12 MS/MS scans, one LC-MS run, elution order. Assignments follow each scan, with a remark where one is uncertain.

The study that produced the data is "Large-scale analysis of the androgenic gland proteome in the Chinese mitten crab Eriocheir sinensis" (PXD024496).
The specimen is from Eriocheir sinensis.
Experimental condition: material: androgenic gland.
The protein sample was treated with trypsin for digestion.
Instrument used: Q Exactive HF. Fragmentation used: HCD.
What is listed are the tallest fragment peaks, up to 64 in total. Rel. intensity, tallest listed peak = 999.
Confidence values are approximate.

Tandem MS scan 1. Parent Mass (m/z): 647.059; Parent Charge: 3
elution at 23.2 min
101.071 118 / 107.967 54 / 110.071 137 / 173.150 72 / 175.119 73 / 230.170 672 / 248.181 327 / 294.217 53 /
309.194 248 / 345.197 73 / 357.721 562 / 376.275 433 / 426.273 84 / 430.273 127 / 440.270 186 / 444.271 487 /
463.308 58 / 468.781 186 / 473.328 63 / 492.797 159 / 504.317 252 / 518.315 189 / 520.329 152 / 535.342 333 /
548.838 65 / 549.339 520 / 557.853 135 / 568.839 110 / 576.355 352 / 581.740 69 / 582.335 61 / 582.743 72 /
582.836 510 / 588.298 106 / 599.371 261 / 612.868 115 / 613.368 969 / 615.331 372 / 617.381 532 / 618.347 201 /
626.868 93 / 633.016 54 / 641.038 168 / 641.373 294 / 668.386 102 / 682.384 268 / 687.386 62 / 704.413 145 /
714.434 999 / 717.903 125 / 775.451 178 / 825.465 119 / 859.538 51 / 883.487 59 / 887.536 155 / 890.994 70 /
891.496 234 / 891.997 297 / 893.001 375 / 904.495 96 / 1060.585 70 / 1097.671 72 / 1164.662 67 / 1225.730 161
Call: not identified

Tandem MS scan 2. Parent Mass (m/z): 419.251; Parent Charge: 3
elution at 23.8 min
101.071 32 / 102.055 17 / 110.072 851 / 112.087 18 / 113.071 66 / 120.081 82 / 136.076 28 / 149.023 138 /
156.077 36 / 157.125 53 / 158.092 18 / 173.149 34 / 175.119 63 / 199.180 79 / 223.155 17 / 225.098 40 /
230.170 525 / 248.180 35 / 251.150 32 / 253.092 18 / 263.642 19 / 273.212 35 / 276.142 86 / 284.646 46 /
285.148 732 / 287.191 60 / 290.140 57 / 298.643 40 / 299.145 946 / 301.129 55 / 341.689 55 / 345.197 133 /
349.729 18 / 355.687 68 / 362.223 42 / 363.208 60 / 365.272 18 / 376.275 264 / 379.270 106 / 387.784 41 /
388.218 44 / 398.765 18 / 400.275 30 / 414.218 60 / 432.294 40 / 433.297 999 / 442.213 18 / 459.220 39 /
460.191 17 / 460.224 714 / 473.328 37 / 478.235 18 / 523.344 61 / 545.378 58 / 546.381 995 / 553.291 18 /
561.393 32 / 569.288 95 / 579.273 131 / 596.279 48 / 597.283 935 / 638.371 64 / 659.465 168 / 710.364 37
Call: [TMT6plex]-DN[Deamidated]HILGK[TMT6plex], high, 99%
Modifications: a TMT 6/10/11-plex tag on the N-terminus, deamidation on N2 and a TMT 6/10/11-plex tag on K7
Chemical formula: C50[13C]8H96N12[15N]2O16
Bond coverage: 6 of 6
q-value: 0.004
What each peak is:
mz,ion
376.275,y1
433.297,y2
546.381,y3
659.465,y4
398.765,y5++
345.197,b1
460.224,b2
597.283,b3
299.145,b3++
710.364,b4
355.687,b4++
442.213,b2-H2O
579.273,b3-H2O
290.140,b3-H2O++
569.288,a3
223.155,int HI-CO
225.098,int N[Deamidated]H-CO
251.150,int HI
253.092,int N[Deamidated]H
110.072,Imm-H
230.170,cleaved tag

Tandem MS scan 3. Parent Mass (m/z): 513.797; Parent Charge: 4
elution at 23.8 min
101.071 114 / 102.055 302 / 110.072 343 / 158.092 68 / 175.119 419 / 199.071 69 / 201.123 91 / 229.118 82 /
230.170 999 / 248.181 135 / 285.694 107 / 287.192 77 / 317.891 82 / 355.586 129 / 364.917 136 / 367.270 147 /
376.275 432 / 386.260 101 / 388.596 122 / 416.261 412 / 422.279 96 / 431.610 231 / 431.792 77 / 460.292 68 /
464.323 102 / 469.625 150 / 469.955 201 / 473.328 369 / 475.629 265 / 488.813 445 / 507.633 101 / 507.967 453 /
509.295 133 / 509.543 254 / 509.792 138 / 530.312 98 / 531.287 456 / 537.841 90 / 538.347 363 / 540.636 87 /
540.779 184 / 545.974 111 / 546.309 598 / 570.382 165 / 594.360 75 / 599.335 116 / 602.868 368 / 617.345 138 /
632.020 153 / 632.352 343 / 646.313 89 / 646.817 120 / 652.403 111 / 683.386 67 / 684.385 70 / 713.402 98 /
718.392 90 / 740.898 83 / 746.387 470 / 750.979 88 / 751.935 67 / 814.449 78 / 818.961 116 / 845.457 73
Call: [TMT6plex]-VGGSSEVEVNEK[TMT6plex]K[TMT6plex] selected as M+3, fairly high, 90%
Modifications: a TMT 6/10/11-plex tag on the N-terminus, a TMT 6/10/11-plex tag on K12 and a TMT 6/10/11-plex tag on K13
Chemical formula: C80[13C]12H156N19[15N]3O29
Bond coverage: 10 of 12
What each peak is:
mz,ion
376.275,y1
367.270,y2++
431.792,y3++
488.813,y4++
538.347,y5++
602.868,y6++
652.403,y7++
386.260,b2
530.312,b4
617.345,b5
746.387,b6
845.457,b7
594.360,y6-NH3++
599.335,b5-H2O
718.392,a6
102.055,Imm-E
230.170,cleaved tag

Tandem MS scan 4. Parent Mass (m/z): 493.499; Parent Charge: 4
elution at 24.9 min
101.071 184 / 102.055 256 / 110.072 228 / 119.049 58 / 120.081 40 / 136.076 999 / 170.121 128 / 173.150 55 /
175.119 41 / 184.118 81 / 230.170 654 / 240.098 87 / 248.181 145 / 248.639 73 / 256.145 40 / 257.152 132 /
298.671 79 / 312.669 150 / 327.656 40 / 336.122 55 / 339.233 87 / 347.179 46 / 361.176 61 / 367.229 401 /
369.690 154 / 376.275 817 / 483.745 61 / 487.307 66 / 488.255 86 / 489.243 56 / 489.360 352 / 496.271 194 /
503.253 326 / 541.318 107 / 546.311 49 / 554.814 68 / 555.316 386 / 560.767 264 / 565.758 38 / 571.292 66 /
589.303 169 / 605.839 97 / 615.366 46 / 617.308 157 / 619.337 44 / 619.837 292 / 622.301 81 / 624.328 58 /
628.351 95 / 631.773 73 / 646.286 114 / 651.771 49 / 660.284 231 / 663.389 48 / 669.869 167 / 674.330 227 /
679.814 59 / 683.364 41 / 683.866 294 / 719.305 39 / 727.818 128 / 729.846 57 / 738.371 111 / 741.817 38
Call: [TMT6plex]-HEQNIDC[Carbamidomethyl]GGGYLK[TMT6plex] and a sodium ion in place of a proton (+21.982 Da), position not fixed by the fragments, fairly high, 90%
What each peak is:
mz,ion
376.275,y1
489.360,y2
560.767,y8++
617.308,y9++
674.330,y10++
367.229,b1
184.118,b1++
496.271,b2
248.639,b2++
624.328,b3
312.669,b3++
738.371,b4
369.690,b4++
631.773,b9++
660.284,b10++
741.817,b11++
483.745,y7-NH3++
729.846,y11-NH3++
361.176,b4-NH3++
651.771,b10-NH3++
339.233,a1
489.243,prec-NH3++++
101.071,Imm-Q
102.055,Imm-E
110.072,Imm-H
136.076,Imm-Y
230.170,cleaved tag

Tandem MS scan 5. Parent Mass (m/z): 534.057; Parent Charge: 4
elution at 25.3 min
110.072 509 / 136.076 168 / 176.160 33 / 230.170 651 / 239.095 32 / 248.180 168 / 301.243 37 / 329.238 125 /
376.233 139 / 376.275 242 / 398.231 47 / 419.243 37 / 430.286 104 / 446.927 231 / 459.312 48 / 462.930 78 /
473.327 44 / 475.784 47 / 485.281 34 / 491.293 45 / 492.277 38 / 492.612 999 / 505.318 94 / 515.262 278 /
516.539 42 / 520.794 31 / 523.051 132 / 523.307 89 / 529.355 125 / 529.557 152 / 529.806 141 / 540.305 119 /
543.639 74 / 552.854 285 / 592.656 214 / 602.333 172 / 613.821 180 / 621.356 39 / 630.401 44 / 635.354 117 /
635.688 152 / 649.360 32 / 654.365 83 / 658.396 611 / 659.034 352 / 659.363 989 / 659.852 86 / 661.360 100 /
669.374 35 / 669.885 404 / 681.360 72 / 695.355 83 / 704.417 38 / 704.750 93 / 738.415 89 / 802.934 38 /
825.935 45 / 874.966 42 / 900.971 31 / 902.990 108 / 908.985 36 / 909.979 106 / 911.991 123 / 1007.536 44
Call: [TMT6plex]-VTVEHPDK[TMT6plex]LEEK[TMT6plex] and a sodium ion in place of a proton (+21.982 Da), position not fixed by the fragments, fairly high, 90%
What each peak is:
mz,ion
376.275,y1
505.318,y2
552.854,y5++
621.356,y6++
669.885,y7++
446.927,y7+++
738.415,y8++
492.612,y8+++
802.934,y9++
902.990,y11++
602.333,y11+++
329.238,b1
430.286,b2
529.355,b3
658.396,b4
398.231,b5++
515.262,b7++
462.930,b8+++
543.639,b10+++
301.243,a1
630.401,a4
529.557,prec-H2O++++
529.806,prec-NH3++++
110.072,Imm-H
230.170,cleaved tag

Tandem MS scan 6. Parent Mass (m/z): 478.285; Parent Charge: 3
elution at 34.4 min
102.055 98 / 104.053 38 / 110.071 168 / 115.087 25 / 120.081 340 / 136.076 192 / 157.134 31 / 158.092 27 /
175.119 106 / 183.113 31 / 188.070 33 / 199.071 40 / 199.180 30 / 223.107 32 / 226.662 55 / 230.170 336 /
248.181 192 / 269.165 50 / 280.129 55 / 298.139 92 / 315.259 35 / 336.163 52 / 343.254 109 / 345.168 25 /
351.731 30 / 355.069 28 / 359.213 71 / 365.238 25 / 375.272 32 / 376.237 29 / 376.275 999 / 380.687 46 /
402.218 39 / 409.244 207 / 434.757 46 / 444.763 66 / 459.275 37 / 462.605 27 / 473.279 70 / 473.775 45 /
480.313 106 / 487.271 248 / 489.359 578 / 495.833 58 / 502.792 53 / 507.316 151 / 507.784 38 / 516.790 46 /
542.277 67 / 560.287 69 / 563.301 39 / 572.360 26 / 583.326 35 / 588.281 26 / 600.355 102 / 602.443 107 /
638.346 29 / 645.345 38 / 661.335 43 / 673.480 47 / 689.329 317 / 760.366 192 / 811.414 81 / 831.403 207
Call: [TMT6plex]-GDASEAALLK[TMT6plex], high, 99%
Modifications: a TMT 6/10/11-plex tag on the N-terminus and a TMT 6/10/11-plex tag on K10
Chemical formula: C57[13C]8H111N13[15N]2O20
Bond coverage: 7 of 9
Termini: one end was not made by the enzyme
What each peak is:
mz,ion
376.275,y1
489.359,y2
602.443,y3
673.480,y4
402.218,b2
560.287,b4
689.329,b5
760.366,b6
831.403,b7
507.316,y8-H2O++
542.277,b4-H2O
661.335,a5
102.055,Imm-E
230.170,cleaved tag

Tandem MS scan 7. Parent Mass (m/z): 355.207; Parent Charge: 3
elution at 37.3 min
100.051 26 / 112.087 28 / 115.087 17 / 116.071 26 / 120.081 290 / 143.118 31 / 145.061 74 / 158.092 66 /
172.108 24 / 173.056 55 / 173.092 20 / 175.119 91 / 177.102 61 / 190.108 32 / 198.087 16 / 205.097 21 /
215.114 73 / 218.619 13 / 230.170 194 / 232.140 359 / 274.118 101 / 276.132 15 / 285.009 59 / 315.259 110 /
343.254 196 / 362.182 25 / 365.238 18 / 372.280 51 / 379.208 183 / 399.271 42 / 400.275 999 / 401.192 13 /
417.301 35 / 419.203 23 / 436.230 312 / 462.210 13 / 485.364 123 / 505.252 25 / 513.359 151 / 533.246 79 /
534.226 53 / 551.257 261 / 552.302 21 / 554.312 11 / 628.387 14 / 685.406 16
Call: [TMT6plex]-IGIN[Deamidated]GFGR, high, 99%
Modifications: a TMT 6/10/11-plex tag on the N-terminus and deamidation on N4
Chemical formula: C45[13C]4H79N12[15N]O13
Bond coverage: 7 of 7
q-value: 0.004
What each peak is:
mz,ion
175.119,y1
232.140,y2
379.208,y3
190.108,y3++
436.230,y4
218.619,y4++
551.257,y5
276.132,y5++
343.254,b1
400.275,b2
513.359,b3
628.387,b4
685.406,b5
158.092,y1-NH3
215.114,y2-NH3
362.182,y3-NH3
419.203,y4-NH3
534.226,y5-NH3
315.259,a1
372.280,a2
485.364,a3
145.061,int N[Deamidated]G-CO
173.056,int N[Deamidated]G
177.102,int GF-CO
205.097,int GF
112.087,Imm-R-NH3
120.081,Imm-F
230.170,cleaved tag

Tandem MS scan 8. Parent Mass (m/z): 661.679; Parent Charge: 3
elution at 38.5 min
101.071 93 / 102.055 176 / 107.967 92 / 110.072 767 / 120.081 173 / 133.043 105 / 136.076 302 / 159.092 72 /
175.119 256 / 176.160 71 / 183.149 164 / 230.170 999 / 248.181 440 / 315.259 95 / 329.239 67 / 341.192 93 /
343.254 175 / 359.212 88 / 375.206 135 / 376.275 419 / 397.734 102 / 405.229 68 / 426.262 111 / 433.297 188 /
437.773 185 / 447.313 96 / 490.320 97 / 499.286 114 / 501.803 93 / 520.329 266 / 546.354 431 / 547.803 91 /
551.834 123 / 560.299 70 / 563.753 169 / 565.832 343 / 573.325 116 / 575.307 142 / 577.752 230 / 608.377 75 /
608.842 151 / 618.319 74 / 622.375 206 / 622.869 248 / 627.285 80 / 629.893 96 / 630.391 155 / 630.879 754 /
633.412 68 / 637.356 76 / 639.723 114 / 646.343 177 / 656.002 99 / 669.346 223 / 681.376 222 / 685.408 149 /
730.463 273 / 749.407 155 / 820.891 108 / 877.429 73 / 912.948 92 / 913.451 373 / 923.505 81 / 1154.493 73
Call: [TMT6plex]-LGMDNENEVPISGK[TMT6plex] with a sodium ion in place of a proton (+21.982 Da); the site is not settled, fairly high, 90%
What each peak is:
mz,ion
376.275,y1
433.297,y2
520.329,y3
633.412,y4
730.463,y5
547.803,y8++
669.346,y10++
820.891,y13++
343.254,b1
646.343,b4
1154.493,b8
315.259,a1
656.002,prec-NH3+++
102.055,Imm-E
230.170,cleaved tag

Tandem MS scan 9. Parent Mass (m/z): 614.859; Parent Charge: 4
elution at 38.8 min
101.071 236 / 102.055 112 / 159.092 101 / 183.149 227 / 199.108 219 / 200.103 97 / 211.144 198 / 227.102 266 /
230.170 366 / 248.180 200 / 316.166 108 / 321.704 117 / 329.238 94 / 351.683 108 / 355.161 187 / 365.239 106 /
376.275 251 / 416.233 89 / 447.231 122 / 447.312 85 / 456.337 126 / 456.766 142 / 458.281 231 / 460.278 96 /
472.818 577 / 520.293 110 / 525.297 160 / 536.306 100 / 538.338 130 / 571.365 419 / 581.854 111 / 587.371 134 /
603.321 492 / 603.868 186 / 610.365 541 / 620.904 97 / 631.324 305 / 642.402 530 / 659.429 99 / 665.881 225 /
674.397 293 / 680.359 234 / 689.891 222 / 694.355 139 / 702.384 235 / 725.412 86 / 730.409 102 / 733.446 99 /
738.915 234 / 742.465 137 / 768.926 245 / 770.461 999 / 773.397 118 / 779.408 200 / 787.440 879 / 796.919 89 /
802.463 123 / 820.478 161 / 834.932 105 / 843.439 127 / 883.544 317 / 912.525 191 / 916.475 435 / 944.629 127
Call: [TMT6plex]-IIYGGSVSAGN[Deamidated]C[Carbamidomethyl]K[TMT6plex]ELAK[TMT6plex] selected as M+1, medium, 70%
What each peak is:
mz,ion
376.275,y1
447.312,y2
603.868,y6++
689.891,y8++
725.412,y9++
768.926,y10++
456.337,b2
733.446,b5
820.478,b6
802.463,b6-H2O
102.055,Imm-E
230.170,cleaved tag

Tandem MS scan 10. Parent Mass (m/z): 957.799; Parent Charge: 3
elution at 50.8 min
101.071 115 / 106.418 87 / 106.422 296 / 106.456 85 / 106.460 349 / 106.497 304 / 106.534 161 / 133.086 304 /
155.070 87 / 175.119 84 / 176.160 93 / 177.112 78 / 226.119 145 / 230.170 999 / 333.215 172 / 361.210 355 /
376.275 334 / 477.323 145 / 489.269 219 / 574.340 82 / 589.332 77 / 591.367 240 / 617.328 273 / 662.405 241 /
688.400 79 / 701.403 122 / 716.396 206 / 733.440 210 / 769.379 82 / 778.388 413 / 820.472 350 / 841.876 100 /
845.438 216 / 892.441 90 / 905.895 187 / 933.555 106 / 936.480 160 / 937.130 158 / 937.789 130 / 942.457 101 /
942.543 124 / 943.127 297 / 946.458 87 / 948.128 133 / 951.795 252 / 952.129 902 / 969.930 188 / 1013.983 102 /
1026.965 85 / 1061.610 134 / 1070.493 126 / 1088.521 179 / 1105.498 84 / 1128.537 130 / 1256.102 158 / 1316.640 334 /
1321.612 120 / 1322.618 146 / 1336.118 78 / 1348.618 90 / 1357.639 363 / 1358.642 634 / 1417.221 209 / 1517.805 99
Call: [TMT6plex]-MQQVENELDQAQEQLSAANTK[TMT6plex], carrying a calcium ion in place of two protons (+37.947 Da) at an undetermined site, fairly high, 90%
What each peak is:
mz,ion
376.275,y1
477.323,y2
591.367,y3
662.405,y4
733.440,y5
820.472,y6
933.555,y7
1061.610,y8
1517.805,y12
892.441,y14++
1013.983,y16++
1256.102,y20++
361.210,b1
489.269,b2
617.328,b3
716.396,b4
845.438,b5
1088.521,b7
574.340,y3-NH3
942.457,b6-NH3
333.215,a1
589.332,a3
688.400,a4
951.795,prec-H2O+++
952.129,prec-NH3+++
101.071,Imm-Q
230.170,cleaved tag

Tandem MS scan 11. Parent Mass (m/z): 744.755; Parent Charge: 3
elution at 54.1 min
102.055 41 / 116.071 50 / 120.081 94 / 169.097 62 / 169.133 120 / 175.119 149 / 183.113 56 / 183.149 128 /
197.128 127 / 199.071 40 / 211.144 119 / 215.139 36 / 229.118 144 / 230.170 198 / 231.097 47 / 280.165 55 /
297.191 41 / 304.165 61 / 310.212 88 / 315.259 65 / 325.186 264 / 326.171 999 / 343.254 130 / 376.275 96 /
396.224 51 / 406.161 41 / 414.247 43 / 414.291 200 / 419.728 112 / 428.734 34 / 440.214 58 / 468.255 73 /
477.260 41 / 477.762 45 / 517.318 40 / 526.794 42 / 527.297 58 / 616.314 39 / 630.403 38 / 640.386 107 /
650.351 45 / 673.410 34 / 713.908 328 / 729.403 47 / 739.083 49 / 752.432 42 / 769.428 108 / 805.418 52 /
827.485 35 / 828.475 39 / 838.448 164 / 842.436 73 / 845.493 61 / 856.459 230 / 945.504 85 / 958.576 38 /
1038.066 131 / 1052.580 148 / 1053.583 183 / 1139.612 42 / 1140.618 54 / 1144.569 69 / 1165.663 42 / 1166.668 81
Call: [TMT6plex]-ISSIQSIIPALEIANQQR with a sodium ion in place of a proton (+21.982 Da); the site is not settled, low, 40%
What each peak is:
mz,ion
175.119,y1
616.314,y5
729.403,y6
945.504,y17++
343.254,b1
517.318,b3
630.403,b4
845.493,b6
958.576,b7
1144.569,y10-NH3
827.485,b6-H2O
315.259,a1
739.083,prec-NH3+++
230.170,cleaved tag

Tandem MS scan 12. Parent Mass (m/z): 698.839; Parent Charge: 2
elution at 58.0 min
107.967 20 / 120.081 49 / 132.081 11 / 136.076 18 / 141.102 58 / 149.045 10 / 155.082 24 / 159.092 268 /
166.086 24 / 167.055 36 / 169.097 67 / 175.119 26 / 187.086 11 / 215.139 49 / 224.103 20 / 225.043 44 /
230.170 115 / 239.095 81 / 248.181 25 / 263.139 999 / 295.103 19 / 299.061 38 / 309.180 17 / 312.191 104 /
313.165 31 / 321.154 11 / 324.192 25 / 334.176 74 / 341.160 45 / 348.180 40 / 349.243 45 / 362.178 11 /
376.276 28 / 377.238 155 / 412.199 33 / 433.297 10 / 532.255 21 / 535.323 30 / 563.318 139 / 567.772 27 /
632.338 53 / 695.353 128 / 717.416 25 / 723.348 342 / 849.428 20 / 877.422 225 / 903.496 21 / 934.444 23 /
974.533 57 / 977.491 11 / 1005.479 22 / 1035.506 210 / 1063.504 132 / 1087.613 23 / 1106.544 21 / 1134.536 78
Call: [TMT6plex]-FWC[Carbamidomethyl]PGWAPF, high, 99%
Modifications: a TMT 6/10/11-plex tag on the N-terminus and carbamidomethylation on C3
Chemical formula: C68[13C]4H90N13[15N]O13S
Bond coverage: 7 of 8
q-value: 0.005
Termini: one end was not made by the enzyme
What each peak is:
mz,ion
166.086,y1
263.139,y2
334.176,y3
377.238,b1
563.318,b2
723.348,b3
877.422,b5
1063.504,b6
1134.536,b7
349.243,a1
535.323,a2
695.353,a3
849.428,a5
1035.506,a6
1106.544,a7
141.102,int AP-CO
155.082,int PG
169.097,int AP
341.160,int PGW
412.199,int PGWA
120.081,Imm-F
159.092,Imm-W
230.170,cleaved tag